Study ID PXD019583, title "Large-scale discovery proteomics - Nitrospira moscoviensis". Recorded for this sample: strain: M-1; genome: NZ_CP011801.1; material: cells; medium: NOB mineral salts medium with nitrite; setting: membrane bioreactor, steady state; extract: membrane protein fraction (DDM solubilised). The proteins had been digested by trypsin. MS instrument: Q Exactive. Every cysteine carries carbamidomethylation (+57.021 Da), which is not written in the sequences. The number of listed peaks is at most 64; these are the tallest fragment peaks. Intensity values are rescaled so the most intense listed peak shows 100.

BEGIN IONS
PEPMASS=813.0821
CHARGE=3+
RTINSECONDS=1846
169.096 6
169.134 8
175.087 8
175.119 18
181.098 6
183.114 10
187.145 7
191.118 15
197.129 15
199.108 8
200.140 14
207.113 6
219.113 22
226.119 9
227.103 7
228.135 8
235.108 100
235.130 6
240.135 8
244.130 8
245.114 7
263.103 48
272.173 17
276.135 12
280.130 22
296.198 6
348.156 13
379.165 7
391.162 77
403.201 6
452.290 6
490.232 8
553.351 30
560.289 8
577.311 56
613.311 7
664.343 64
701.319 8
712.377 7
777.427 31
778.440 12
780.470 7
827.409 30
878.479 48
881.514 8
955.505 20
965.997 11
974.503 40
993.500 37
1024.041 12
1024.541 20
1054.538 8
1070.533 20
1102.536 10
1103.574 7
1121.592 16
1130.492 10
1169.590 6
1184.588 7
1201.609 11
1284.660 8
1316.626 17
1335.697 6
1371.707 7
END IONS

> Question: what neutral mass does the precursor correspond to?
Subtract 1.00728 from the m/z and multiply the result by 3: 2436.224 Da.

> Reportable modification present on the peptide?
The answer is no.

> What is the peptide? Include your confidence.
DFQVPMRVEVDKDTLSPTFGR
Conf.: 99%

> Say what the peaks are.
internal VP-CO 169.134
y1 175.119
internal PT-H2O 181.098
internal VP 197.129
internal PT 199.108
internal QV-CO 200.140
internal QV 228.135
a2 235.108
internal DK 244.130
b2 263.103
internal FQ 276.135
b3 391.162
internal PTFG 403.201
b4 490.232
y5-NH3 560.289
y5 577.311
internal PMRVE 613.311
y6 664.343
internal PMRVEV 712.377
y7 777.427
y8 878.479
y17-NH3^2 965.997
y17^2 974.503
y9 993.500
y18^2 1024.041
y18^2+i 1024.541
b9 1102.536
y10-H2O 1103.574
y10 1121.592
b10-NH3 1184.588
b10 1201.609
b11 1316.626
y12 1335.697

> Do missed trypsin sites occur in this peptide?
Number missed: 2, directly after R7 and K12.

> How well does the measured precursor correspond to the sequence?
That is an error of +5.6 ppm, since the calculated m/z is 813.0775.